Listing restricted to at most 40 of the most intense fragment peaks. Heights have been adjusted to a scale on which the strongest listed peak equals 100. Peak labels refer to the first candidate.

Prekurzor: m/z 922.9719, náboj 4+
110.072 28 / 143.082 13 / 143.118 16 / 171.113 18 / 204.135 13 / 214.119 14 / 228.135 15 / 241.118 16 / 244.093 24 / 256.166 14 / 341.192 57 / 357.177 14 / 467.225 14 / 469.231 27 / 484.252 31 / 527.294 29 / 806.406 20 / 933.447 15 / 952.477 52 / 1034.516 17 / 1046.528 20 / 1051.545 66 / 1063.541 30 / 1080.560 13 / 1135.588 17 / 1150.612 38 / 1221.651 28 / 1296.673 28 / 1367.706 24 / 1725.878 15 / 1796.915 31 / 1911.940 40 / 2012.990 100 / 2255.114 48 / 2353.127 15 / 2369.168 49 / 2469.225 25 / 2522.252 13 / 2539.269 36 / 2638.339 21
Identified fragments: no assignments
Candidate sequences: unknown
Neutral mass: 3687.858 Da

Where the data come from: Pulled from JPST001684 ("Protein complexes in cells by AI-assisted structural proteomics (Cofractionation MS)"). Organism(s): Bacillus subtilis subsp. subtilis str. 168. Sample conditions: strain: 168. Proteins were cut into peptides with trypsin. Instrument for these spectra: Q Exactive.